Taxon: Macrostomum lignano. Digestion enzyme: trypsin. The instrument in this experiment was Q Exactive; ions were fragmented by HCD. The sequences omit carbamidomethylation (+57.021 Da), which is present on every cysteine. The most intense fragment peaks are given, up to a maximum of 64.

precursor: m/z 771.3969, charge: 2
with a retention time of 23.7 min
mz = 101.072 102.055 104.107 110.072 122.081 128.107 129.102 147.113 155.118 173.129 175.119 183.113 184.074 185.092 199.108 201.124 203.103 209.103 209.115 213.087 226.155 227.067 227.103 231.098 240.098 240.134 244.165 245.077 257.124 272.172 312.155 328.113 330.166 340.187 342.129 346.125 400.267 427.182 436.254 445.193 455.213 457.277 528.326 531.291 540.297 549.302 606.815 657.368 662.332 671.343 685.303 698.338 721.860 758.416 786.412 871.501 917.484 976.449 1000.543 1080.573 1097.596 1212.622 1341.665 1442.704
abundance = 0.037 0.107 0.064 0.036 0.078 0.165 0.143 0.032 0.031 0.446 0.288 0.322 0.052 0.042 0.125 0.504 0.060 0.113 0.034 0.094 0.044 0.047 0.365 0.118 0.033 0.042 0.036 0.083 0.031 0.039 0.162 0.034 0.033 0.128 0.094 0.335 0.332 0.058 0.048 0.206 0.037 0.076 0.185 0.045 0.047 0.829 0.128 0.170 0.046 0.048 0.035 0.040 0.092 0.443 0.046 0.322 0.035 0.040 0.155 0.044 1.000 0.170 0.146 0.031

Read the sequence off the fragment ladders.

In neutral form, the 2+ precursor at m/z 771.3969 has a mass of 1540.779 Da.

Beginning at water plus a proton (19.018), read the y ions from the C-terminus:
y1 175.119: +156.101 = R
y3 400.267: +225.148 = tentatively K + P, order unknown
y4 528.326: +128.059 = Q
y5 657.368: +129.042 = E
y6 758.416: +101.048 = T
y7 871.501: +113.085 = L/I
y8 1000.543: +129.042 = E
y9 1097.596: +97.053 = P
y10 1212.622: +115.026 = D
y11 1341.665: +129.043 = E
y12 1442.704: +101.039 = T
Between the last y ion and the whole peptide (MH+): 99.08 = V

Here is the b series, read from the N-terminus and starting from a proton (1.007):
b2 201.124: +200.117 = tentatively L/I + S, or T + V, order unknown
b3 330.166: +129.042 = E
b4 445.193: +115.027 = D

The steps fix VTEDPELTEQ<225.148>R, where a mass stands for residues that they leave open. L = Leu or Ile.

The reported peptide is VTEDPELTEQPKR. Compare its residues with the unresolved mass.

225.148 Da is PK, whose residues add up to 225.148.
Its calculated mass is 1540.773 Da, and the precursor gives 1540.779.

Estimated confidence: confident
Fragment assignments: y1 +R (175.119), y3 +PK (400.267), y4 +Q (528.326), y5 +E (657.368), y6 +T (758.416), y7 +L (871.501), y7²⁺ (436.254), y8 +E (1000.543), y9 +P (1097.596), y9²⁺ (549.302), y10 +D (1212.622), y10²⁺ (606.815), y11 +E (1341.665), y11²⁺ (671.343), y12 +T (1442.704), y12²⁺ (721.860), b2 +VT (201.124), b3 +E (330.166), b4 +D (445.193), y9-NH3 (1080.573), y9-H2O²⁺ (540.297), y11-H2O²⁺ (662.332), b2-H2O (183.113), b3-H2O (312.155), b4-H2O (427.182), a2 (173.129), internal DP-CO (185.092), internal PE-CO (199.108), internal TE-CO (203.103), internal DP (213.087), internal PK (226.155), internal ED-H2O (227.067), internal PE (227.103), internal TE (231.098), internal ED (245.077), internal TED-H2O (328.113), internal PEL (340.187), internal EDP (342.129), internal TED (346.125), internal DPEL (455.213), internal PELTEQ (698.338), imm Q (101.072), imm E (102.055)